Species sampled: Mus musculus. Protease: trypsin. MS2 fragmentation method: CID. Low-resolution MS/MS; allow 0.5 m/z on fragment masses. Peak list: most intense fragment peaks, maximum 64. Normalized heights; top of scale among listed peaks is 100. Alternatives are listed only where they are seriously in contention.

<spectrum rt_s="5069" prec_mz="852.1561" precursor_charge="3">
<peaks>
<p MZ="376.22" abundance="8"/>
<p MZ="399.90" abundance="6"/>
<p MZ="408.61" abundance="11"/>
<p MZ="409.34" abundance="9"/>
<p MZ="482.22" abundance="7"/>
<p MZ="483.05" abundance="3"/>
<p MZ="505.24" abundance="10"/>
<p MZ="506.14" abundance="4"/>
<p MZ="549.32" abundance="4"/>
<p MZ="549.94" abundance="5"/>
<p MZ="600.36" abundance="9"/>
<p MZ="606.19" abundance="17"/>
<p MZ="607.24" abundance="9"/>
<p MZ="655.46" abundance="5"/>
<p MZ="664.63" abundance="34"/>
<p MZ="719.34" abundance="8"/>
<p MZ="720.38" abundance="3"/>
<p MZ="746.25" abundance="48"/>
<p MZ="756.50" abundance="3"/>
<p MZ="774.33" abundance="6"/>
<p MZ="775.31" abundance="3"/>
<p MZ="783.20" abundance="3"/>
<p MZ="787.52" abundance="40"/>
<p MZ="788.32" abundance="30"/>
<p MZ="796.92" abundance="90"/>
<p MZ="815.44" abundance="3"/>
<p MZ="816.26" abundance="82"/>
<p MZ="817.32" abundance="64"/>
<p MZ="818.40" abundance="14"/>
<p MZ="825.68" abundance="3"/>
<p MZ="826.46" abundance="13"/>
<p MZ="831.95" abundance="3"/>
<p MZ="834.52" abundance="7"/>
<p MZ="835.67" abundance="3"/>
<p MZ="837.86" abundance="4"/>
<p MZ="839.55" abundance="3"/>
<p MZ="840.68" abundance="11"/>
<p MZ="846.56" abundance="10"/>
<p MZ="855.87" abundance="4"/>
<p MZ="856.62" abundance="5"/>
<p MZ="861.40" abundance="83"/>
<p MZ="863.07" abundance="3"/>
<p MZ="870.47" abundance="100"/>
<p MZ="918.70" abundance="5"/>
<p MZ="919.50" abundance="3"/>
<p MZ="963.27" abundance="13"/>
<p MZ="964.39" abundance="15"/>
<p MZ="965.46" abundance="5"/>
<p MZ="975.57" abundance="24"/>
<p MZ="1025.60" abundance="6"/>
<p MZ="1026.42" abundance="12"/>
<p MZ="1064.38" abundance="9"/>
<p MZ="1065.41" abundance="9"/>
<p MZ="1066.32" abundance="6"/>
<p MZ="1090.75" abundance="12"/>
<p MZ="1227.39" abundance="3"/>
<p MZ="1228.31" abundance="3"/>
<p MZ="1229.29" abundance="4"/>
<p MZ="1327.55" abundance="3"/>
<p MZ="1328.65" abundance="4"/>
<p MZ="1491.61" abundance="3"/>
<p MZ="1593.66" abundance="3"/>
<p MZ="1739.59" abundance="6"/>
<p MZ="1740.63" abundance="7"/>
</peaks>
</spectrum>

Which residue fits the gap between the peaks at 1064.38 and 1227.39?
The interval measures 163.01 and matches tyrosine (Y), residue mass 163.06.

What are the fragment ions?
y1: 376.22
y5(2+): 408.61
y6(2+): 482.22
y2: 505.24
y2 13C: 506.14
b8(2+): 549.32
b9(2+): 600.36
y3: 606.19
y3 13C: 607.24
b10(2+): 664.63
y4: 719.34
y4 13C: 720.38
b11(2+): 746.25
b12-H2O(2+): 787.52
b12(2+): 796.92
y5: 816.26
b13-NH3(2+) or b13-H2O(2+): 861.40
b13(2+): 870.47
y6: 963.27
b16(2+): 1025.60
y16-H2O(2+): 1026.42
y7: 1064.38
y8: 1227.39
b10: 1327.55

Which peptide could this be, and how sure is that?
[TMT6plex]-RVLALSVETEYTFPLTEK[TMT6plex]
Assignment confidence: confident
Also possible: none

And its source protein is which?
Large ribosomal subunit protein uL10 (Rplp0, P14869), residues 247 to 264.

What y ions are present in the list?
y1, y2, y3, y4, y5, y6, y7 and y8.